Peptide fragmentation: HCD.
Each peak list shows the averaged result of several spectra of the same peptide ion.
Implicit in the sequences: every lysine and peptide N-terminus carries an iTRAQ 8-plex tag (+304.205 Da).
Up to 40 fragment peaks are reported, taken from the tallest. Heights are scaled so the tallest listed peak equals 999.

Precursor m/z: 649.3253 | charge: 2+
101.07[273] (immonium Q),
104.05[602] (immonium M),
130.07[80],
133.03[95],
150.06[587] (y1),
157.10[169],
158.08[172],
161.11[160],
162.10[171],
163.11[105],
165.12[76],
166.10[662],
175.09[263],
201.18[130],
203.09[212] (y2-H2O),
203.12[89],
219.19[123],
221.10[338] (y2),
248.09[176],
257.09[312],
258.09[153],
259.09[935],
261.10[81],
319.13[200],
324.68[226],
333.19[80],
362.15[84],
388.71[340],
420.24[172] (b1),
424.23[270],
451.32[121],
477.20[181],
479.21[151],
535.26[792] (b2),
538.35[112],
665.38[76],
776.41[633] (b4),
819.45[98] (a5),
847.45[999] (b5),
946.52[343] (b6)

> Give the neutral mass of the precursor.
1296.636 Da, from (m/z − 1.00728) × 2.

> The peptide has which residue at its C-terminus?
That is methionine (M).

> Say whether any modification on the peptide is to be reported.
No.

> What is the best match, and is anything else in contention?
DDLQAVMAM, secure